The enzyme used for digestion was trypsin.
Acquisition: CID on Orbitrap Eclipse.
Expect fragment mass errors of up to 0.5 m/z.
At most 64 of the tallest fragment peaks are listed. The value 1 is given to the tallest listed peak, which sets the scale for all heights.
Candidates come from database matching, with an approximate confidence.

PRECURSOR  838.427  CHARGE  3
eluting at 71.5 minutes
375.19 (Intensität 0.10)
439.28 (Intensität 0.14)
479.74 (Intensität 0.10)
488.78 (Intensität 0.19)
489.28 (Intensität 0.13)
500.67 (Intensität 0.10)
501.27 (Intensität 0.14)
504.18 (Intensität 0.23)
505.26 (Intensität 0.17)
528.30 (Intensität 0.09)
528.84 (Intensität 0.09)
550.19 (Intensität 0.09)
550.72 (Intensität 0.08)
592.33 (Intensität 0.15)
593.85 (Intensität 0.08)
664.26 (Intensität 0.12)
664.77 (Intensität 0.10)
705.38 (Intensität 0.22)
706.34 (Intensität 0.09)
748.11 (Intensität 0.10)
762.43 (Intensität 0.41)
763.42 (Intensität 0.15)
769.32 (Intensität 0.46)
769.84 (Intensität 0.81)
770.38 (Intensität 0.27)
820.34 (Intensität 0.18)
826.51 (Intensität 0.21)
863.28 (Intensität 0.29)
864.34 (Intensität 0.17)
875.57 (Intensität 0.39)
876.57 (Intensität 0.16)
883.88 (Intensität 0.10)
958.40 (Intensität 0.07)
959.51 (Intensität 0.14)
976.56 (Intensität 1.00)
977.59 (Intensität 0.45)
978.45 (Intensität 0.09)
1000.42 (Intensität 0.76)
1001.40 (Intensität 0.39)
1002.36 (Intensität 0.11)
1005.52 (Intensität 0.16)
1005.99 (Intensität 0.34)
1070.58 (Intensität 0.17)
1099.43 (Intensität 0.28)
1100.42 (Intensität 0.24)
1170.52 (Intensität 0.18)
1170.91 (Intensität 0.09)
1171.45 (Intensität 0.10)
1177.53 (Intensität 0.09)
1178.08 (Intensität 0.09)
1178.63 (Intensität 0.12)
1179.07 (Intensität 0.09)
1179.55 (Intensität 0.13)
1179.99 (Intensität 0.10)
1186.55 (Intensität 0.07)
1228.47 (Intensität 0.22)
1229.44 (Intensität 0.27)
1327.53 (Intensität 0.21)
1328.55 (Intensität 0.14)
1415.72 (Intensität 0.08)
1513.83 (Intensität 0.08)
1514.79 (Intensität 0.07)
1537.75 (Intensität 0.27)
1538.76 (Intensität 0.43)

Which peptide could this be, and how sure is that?
(tmtpro)-AESIGLTPIVEVHDEDEAER [0.99]

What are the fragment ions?
375.19 is y3; 504.18 is y4; 863.28 is y7; 1000.42 is y8; 500.67 is y8^2; 1099.43 is y9; 550.19 is y9^2; 1228.47 is y10; 1327.53 is y11; 664.26 is y11^2; 1537.75 is y13; 769.84 is y13^2; 820.34 is y14^2; 592.33 is b3; 705.38 is b4; 762.43 is b5; 875.57 is b6; 976.56 is b7; 1186.55 is b9; 1513.83 is b12; 883.88 is b14^2; 1005.99 is b16^2; 1170.52 is b19^2; 958.40 is b7-H2O; 706.34 is b4 13C; 763.42 is b5 13C; 864.34 is y7 13C; 977.59 is b7 13C; 1001.40 is y8 13C; 1100.42 is y9 13C; 1328.55 is y11 13C; 1514.79 is b12 13C

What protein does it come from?
Indole-3-glycerol phosphate synthase (trpC, A0A291Q6C1), residues 155 to 174.

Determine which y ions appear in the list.
y3, y4, y7, y8, y9, y10, y11, y13 and y14.